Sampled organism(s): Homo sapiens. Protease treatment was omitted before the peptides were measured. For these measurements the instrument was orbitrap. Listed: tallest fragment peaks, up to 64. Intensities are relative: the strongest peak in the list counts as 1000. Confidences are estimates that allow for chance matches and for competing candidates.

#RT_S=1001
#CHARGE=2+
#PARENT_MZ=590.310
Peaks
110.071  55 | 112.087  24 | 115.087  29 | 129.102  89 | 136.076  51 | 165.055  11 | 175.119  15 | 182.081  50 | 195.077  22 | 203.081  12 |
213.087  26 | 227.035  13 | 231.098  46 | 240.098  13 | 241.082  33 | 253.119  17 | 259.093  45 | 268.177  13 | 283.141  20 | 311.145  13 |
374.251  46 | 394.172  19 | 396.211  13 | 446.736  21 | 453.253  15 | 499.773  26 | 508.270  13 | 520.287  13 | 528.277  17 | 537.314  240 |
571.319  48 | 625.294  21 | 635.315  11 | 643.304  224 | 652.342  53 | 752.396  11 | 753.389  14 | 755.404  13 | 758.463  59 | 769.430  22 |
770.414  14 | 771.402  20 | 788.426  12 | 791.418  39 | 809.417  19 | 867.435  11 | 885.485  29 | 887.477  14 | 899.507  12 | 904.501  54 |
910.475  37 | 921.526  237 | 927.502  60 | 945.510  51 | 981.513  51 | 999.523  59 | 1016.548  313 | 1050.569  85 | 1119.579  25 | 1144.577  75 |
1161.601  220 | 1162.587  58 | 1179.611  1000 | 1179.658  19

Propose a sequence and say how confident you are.
EELRDKRAY
Confidence: 99%

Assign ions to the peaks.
{"112.087": "imm R-NH3", "136.076": "imm Y", "182.081": "y1+", "231.098": "a2+", "241.082": "b2-H2O+", "253.119": "y2+", "259.093": "b2+", "396.211": "y6-NH3++", "499.773": "b8++", "520.287": "y4-NH3+", "528.277": "b4+", "537.314": "y4+", "625.294": "b5-H2O+", "635.315": "y5-NH3+", "643.304": "b5+", "652.342": "y5+", "753.389": "b6-H2O+", "771.402": "b6+", "791.418": "y6-NH3+", "899.507": "a7+", "904.501": "y7-NH3+", "910.475": "b7-NH3+", "921.526": "y7+", "927.502": "b7+", "981.513": "b8-NH3+", "1050.569": "y8+", "1179.611": "precursor+"}